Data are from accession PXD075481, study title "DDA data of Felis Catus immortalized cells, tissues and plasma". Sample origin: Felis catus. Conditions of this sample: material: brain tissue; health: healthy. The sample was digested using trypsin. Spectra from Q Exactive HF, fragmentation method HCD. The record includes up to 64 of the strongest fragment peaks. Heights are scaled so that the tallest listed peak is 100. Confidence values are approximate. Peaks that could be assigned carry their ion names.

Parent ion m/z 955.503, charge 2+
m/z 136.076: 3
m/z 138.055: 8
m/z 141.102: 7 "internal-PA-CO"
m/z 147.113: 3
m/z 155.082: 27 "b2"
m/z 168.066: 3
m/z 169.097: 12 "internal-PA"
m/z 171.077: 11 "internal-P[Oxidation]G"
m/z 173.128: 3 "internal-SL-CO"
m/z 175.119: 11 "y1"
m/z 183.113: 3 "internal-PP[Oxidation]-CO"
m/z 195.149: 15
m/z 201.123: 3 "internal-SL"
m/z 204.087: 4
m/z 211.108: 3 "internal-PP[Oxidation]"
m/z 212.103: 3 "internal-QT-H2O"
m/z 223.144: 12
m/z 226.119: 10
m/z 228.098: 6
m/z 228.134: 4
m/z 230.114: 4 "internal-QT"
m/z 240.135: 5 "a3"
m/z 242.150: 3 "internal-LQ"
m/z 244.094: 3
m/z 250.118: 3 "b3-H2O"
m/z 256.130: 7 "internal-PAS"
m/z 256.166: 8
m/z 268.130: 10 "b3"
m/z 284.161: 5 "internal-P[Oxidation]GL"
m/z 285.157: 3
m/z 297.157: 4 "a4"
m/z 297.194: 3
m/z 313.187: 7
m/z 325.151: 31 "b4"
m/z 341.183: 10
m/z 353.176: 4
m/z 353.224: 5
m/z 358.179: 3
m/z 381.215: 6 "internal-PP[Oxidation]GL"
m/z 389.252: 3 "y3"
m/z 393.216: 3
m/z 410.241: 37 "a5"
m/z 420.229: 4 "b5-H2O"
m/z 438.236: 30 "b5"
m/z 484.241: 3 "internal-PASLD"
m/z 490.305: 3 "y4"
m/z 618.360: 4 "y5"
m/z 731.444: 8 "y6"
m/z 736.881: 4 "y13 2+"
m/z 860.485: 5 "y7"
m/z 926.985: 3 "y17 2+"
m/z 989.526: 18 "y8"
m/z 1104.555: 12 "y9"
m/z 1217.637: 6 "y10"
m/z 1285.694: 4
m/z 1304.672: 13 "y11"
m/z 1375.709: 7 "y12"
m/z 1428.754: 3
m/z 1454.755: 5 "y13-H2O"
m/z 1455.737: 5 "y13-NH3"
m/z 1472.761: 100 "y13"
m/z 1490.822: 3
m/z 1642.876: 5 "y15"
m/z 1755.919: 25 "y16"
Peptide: GPP[Oxidation]GLPASLDEELQTTLR (prob. 90%)
Protein match: Pulmonary surfactant-associated protein A (LOC101101085, A0ABI7Z6Y7)
Residues: 115-132
Species: Felis catus
Order taken from the database: T16-L17